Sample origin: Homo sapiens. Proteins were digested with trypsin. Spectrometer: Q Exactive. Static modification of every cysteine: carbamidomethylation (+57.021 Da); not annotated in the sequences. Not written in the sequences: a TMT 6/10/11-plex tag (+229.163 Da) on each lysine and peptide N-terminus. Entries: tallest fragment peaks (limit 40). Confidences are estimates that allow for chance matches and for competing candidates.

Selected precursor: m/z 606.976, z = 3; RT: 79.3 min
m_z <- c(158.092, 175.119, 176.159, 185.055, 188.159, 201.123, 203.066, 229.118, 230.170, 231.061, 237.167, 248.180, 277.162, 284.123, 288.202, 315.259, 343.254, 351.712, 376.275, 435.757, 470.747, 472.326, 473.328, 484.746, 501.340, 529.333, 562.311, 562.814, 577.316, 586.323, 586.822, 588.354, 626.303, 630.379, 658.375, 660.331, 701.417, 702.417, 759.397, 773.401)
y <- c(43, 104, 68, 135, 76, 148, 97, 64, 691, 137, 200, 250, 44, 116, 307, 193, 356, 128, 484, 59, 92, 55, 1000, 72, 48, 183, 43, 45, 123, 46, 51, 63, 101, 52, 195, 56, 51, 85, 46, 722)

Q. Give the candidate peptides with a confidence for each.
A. IWEDLDDDDPK (very high)

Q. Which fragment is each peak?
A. y2 = 473.328, b4 = 773.401, intact tag = 230.170, y1 = 376.275, b1 = 343.254, y2++ = 237.167, b3 = 658.375, a1 = 315.259, b2 = 529.333, int. DL-CO = 201.123, int. DD = 231.061, int. DD-CO = 203.066, int. DL = 229.118, y3 = 588.354, a3 = 630.379, a2 = 501.340